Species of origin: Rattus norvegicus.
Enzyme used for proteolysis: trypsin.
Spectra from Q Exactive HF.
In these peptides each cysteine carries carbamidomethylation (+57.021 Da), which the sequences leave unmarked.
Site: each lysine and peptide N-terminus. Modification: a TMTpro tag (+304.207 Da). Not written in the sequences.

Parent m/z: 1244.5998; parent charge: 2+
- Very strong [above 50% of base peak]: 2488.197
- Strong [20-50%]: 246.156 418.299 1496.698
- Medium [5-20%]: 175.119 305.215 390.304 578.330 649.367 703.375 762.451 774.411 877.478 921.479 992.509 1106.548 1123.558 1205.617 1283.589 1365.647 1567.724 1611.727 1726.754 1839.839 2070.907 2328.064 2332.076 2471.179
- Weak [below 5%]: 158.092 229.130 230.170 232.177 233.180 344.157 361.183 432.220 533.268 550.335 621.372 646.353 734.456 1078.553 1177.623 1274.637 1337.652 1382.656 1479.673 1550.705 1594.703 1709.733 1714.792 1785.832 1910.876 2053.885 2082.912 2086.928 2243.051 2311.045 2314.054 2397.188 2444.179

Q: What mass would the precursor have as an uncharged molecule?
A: In daltons, 2487.185, from (m/z − 1.00728) × 2.

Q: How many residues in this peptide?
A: 20 residues long.

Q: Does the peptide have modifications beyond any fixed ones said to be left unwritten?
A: The answer is no.

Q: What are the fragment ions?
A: 175.119 y1, 246.156 y2, 361.183 y3, 432.220 y4, 533.268 y5, 646.353 y6, 703.375 y7, 774.411 y8, 921.479 y9, 1123.558 y11, 1283.589 y12, 1382.656 y13, 1611.727 y15, 1726.754 y16, 1839.839 y17, 1910.876 y18, 2070.907 y19, 418.299 b1, 578.330 b2, 649.367 b3, 762.451 b4, 877.478 b5, 992.509 b6, 1106.548 b7, 1205.617 b8, 1365.647 b9, 1496.698 b10, 1567.724 b11, 1714.792 b12, 1785.832 b13, 2243.051 b18, 158.092 y1-NH3, 229.130 y2-NH3, 344.157 y3-NH3, 1594.703 y15-NH3, 1709.733 y16-NH3, 2053.885 y19-NH3, 1479.673 b10-NH3, 1550.705 b11-NH3, 390.304 a1, 550.335 a2, 621.372 a3, 734.456 a4, 1078.553 a7, 1177.623 a8, 1337.652 a9, 2488.197 parent, 305.215 cleaved tag

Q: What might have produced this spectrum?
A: ICALDDNVCMAFAGLTADAR
P(correct): 99%
Alternative assignments: none found

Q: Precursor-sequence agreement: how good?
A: The theoretical value, m/z 1244.6013, yields a relative error of -1.2 ppm.

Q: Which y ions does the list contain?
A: y1, y2, y3, y4, y5, y6, y7, y8, y9, y11, y12, y13, y15, y16, y17, y18 and y19.

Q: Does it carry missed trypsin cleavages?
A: No, none.